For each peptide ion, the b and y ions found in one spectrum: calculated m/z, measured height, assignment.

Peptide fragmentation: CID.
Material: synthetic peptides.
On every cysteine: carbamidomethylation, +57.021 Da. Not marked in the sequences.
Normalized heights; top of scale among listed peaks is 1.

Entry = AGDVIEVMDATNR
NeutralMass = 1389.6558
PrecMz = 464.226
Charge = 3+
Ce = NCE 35
145.085 = 0.001 = y2++
175.119 = 0.011 = y1
195.608 = 0.005 = y3++
231.127 = 0.011 = y4++
244.093 = 0.029 = b3
288.640 = 0.019 = y5++
289.162 = 0.011 = y2
343.161 = 0.105 = b4
354.161 = 1.000 = y6++
390.210 = 0.044 = y3
403.695 = 0.026 = y7++
456.245 = 0.174 = b5
461.247 = 0.001 = y4
468.216 = 0.003 = y8++
524.758 = 0.022 = y9++
574.292 = 0.019 = y10++
576.274 = 0.061 = y5
585.288 = 0.069 = b6
631.806 = 0.011 = y11++
660.317 = 0.006 = y12++
684.356 = 0.158 = b7
707.314 = 0.127 = y6
806.383 = 0.002 = y7
815.397 = 0.022 = b8
930.424 = 0.011 = b9
1001.461 = 0.001 = b10
1102.509 = 0.001 = b11
1147.578 = 0.001 = y10

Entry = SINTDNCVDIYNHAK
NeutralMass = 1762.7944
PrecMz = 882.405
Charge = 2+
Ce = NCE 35
315.166 = 0.024 = b3
355.209 = 0.072 = y3
416.214 = 0.026 = b4
469.252 = 0.159 = y4
480.251 = 0.004 = y8++
531.241 = 0.068 = b5
560.266 = 0.018 = y9++
617.288 = 0.097 = y10++
632.315 = 0.477 = y5
645.284 = 0.032 = b6
674.801 = 0.074 = y11++
725.325 = 0.207 = y12++
745.399 = 0.412 = y6
773.833 = 0.351 = b13++
782.346 = 1.000 = y13++
805.315 = 0.068 = b7
809.352 = 0.033 = b14++
838.888 = 0.041 = y14++
860.426 = 0.609 = y7
904.383 = 0.029 = b8
959.495 = 0.255 = y8
1019.410 = 0.175 = b9
1119.525 = 0.235 = y9
1132.494 = 0.082 = b10
1233.568 = 0.493 = y10
1295.557 = 0.035 = b11
1348.595 = 0.208 = y11
1409.600 = 0.026 = b12
1449.643 = 0.118 = y12
1546.659 = 0.092 = b13
1563.686 = 0.060 = y13
1617.696 = 0.055 = b14

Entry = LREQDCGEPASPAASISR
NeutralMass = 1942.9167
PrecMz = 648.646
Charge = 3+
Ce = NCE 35
188.121 = 0.001 = y3++
262.151 = 0.018 = y2
264.150 = 0.001 = b4++
267.156 = 0.001 = y5++
270.192 = 0.021 = b2
321.664 = 0.002 = b5++
351.201 = 0.279 = y7++
375.235 = 0.028 = y3
394.717 = 0.127 = y8++
399.235 = 0.007 = b3
401.679 = 0.003 = b6++
430.190 = 0.012 = b7++
430.235 = 0.012 = y9++
462.267 = 0.094 = y4
478.762 = 1.000 = y10++
494.711 = 0.342 = b8++
527.294 = 0.022 = b4
533.304 = 0.092 = y5
543.238 = 0.090 = b9++
543.283 = 0.090 = y11++
571.794 = 0.010 = y12++
578.756 = 0.286 = b10++
604.341 = 0.086 = y6
622.272 = 0.863 = b11++
642.321 = 0.038 = b5
670.799 = 0.012 = b12++
701.394 = 0.678 = y7
706.317 = 0.052 = b13++
709.322 = 0.008 = y14++
741.836 = 0.072 = b14++
773.352 = 0.003 = y15++
785.352 = 0.033 = b15++
788.426 = 0.265 = y8
802.351 = 0.041 = b6
837.873 = 0.004 = y16++
841.894 = 0.010 = b16++
859.373 = 0.083 = b7
859.463 = 0.083 = y9
885.410 = 0.010 = b17++
956.516 = 0.446 = y10
988.415 = 0.726 = b8
1085.468 = 0.002 = b9
1085.559 = 0.002 = y11
1142.580 = 0.009 = y12
1156.505 = 0.048 = b10
1243.537 = 0.086 = b11

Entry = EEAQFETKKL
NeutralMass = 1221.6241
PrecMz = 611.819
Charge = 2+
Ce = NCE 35
259.092 = 0.076 = b2
260.197 = 0.281 = y2
330.130 = 0.052 = b3
383.229 = 0.013 = y6++
388.292 = 0.090 = y3
447.258 = 0.037 = y7++
458.188 = 0.056 = b4
482.225 = 0.027 = b8++
482.777 = 0.582 = y8++
489.340 = 0.323 = y4
546.272 = 1.000 = b9++
547.298 = 0.258 = y9++
605.257 = 0.027 = b5
618.382 = 0.088 = y5
734.299 = 0.100 = b6
765.451 = 0.450 = y6
835.347 = 0.069 = b7
893.509 = 0.126 = y7
963.442 = 0.111 = b8
964.546 = 0.282 = y8
1091.537 = 0.033 = b9
1093.589 = 0.009 = y9

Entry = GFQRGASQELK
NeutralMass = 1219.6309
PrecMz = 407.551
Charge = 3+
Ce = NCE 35
147.113 = 0.009 = y1
195.123 = 0.001 = y3++
205.097 = 0.158 = b2
245.132 = 0.022 = b4++
260.197 = 0.056 = y2
273.643 = 0.004 = b5++
302.669 = 0.043 = y5++
309.161 = 0.080 = b6++
333.156 = 0.015 = b3
352.677 = 0.019 = b7++
366.698 = 0.003 = y7++
389.239 = 0.053 = y3
416.707 = 0.004 = b8++
444.749 = 0.068 = y8++
481.228 = 0.055 = b9++
489.257 = 0.031 = b4
508.778 = 1.000 = y9++
517.298 = 0.071 = y4
537.770 = 0.019 = b10++
546.278 = 0.013 = b5
604.330 = 0.101 = y5
617.315 = 0.023 = b6
675.367 = 0.006 = y6
704.347 = 0.002 = b7
732.389 = 0.010 = y7
832.406 = 0.001 = b8
888.490 = 0.001 = y8
961.449 = 0.001 = b9

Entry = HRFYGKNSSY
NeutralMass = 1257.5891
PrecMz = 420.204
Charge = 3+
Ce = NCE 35
182.081 = 0.409 = y1
221.121 = 0.024 = b3++
269.113 = 0.094 = y2
294.167 = 0.123 = b2
302.653 = 0.049 = b4++
328.156 = 0.045 = y6++
331.164 = 0.059 = b5++
356.145 = 0.024 = y3
395.211 = 0.113 = b6++
409.688 = 0.028 = y7++
441.236 = 0.038 = b3
452.233 = 0.184 = b7++
470.188 = 0.021 = y4
495.749 = 0.311 = b8++
539.265 = 1.000 = b9++
561.272 = 0.140 = y9++
598.283 = 0.008 = y5
604.299 = 0.096 = b4
655.305 = 0.077 = y6
661.320 = 0.039 = b5
789.415 = 0.036 = b6
818.368 = 0.011 = y7
903.458 = 0.002 = b7
965.436 = 0.007 = y8

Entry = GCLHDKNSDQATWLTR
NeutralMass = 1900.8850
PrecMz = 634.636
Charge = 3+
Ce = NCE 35
175.119 = 0.001 = y1
195.129 = 0.005 = y3++
218.059 = 0.064 = b2
234.605 = 0.003 = b4++
276.167 = 0.115 = y2
288.169 = 0.036 = y4++
292.118 = 0.006 = b5++
331.143 = 0.062 = b3
338.692 = 0.021 = y5++
356.166 = 0.022 = b6++
374.211 = 0.009 = y6++
389.251 = 0.281 = y3
413.187 = 0.053 = b7++
438.240 = 0.028 = y7++
456.703 = 0.096 = b8++
468.202 = 0.120 = b4
495.754 = 0.031 = y8++
514.217 = 0.805 = b9++
539.270 = 0.023 = y9++
575.330 = 0.676 = y4
578.246 = 0.311 = b10++
583.229 = 0.150 = b5
596.291 = 0.180 = y10++
613.765 = 0.420 = b11++
660.339 = 0.117 = y11++
664.288 = 0.177 = b12++
676.378 = 1.000 = y5
711.324 = 0.084 = b6
717.852 = 0.342 = y12++
747.415 = 0.782 = y6
757.328 = 0.120 = b13++
786.382 = 0.629 = y13++
813.870 = 0.120 = b14++
825.367 = 0.085 = b7
842.924 = 0.409 = y14++
864.394 = 0.064 = b15++
875.473 = 0.492 = y7
912.399 = 0.064 = b8
990.500 = 0.082 = y8
1027.426 = 0.118 = b9
1077.532 = 0.038 = y9
1155.485 = 0.016 = b10
1191.575 = 0.016 = y10
1226.522 = 0.026 = b11
1319.670 = 0.014 = y11
1327.570 = 0.007 = b12
1626.733 = 0.001 = b14

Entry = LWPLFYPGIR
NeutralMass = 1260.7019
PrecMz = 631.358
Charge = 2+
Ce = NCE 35
288.203 = 0.001 = y2
300.171 = 0.267 = b2
303.174 = 0.001 = y5++
345.224 = 0.003 = y3
376.708 = 0.002 = y6++
397.223 = 0.008 = b3
433.250 = 0.001 = y7++
442.277 = 0.049 = y4
481.777 = 1.000 = y8++
510.307 = 0.021 = b4
574.816 = 0.015 = y9++
605.341 = 0.068 = y5
657.376 = 0.043 = b5
752.409 = 0.064 = y6
820.439 = 0.038 = b6
865.493 = 0.015 = y7
917.492 = 0.002 = b7
962.546 = 0.785 = y8
974.513 = 0.002 = b8
1087.598 = 0.007 = b9
1148.625 = 0.001 = y9

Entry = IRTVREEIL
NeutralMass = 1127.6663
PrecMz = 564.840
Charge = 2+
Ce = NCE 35
245.186 = 0.018 = y2
270.192 = 0.038 = b2
313.708 = 0.062 = b5++
330.190 = 0.001 = y5++
371.240 = 0.012 = b3
374.229 = 0.001 = y3
378.230 = 0.110 = b6++
379.724 = 0.001 = y6++
442.751 = 0.568 = b7++
470.309 = 0.029 = b4
499.293 = 0.141 = b8++
503.271 = 0.003 = y4
508.298 = 1.000 = y8++
626.410 = 0.010 = b5
659.372 = 0.020 = y5
755.452 = 0.003 = b6
758.441 = 0.037 = y6
859.488 = 0.187 = y7
884.495 = 0.003 = b7
997.579 = 0.001 = b8
1015.589 = 0.001 = y8

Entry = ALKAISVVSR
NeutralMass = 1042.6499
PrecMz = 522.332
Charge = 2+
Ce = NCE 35
175.119 = 0.025 = y1
185.128 = 0.020 = b2
249.176 = 0.004 = b5++
262.151 = 0.038 = y2
274.164 = 0.002 = y5++
313.223 = 0.102 = b3
330.706 = 0.002 = y6++
342.226 = 0.004 = b7++
361.219 = 0.068 = y3
366.224 = 0.097 = y7++
384.261 = 0.346 = b4
391.760 = 0.007 = b8++
430.272 = 1.000 = y8++
435.276 = 0.012 = b9++
460.288 = 0.092 = y4
486.814 = 0.090 = y9++
497.345 = 0.266 = b5
547.320 = 0.479 = y5
584.377 = 0.053 = b6
660.404 = 0.687 = y6
683.445 = 0.037 = b7
731.441 = 0.927 = y7
782.513 = 0.046 = b8
859.536 = 0.135 = y8
869.545 = 0.025 = b9
972.620 = 0.001 = y9

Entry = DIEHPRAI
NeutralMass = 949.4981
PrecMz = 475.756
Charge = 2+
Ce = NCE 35
203.139 = 0.007 = y2
229.118 = 0.110 = b2
248.114 = 0.001 = b4++
296.640 = 0.013 = b5++
297.180 = 0.269 = y5++
358.161 = 0.030 = b3
359.240 = 0.036 = y3
361.701 = 0.248 = y6++
374.690 = 0.055 = b6++
410.209 = 0.099 = b7++
418.243 = 0.194 = y7++
456.293 = 1.000 = y4
495.220 = 0.249 = b4
592.273 = 0.012 = b5
593.352 = 0.376 = y5
722.394 = 0.254 = y6
748.374 = 0.011 = b6
819.411 = 0.008 = b7

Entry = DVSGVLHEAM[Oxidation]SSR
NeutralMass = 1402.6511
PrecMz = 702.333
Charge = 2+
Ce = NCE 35
215.103 = 0.037 = b2
262.151 = 0.034 = y2
302.135 = 0.020 = b3
348.653 = 0.022 = y6++
349.183 = 0.090 = y3
354.687 = 0.017 = b7++
359.156 = 0.156 = b4
417.182 = 0.098 = y7++
419.209 = 0.020 = b8++
458.225 = 0.257 = b5
473.724 = 0.143 = y8++
496.218 = 0.094 = y4
523.258 = 0.084 = y9++
528.245 = 0.040 = b10++
551.769 = 0.229 = y10++
567.255 = 0.251 = y5
571.309 = 0.185 = b6
595.285 = 0.728 = y11++
615.277 = 0.045 = b12++
644.819 = 0.493 = y12++
696.298 = 0.252 = y6
708.367 = 0.058 = b7
833.357 = 1.000 = y7
837.410 = 0.216 = b8
908.447 = 0.096 = b9
946.441 = 0.789 = y8
1045.510 = 0.046 = y9
1055.483 = 0.081 = b10
1102.531 = 0.053 = y10
1142.515 = 0.056 = b11
1189.563 = 0.079 = y11
1229.547 = 0.047 = b12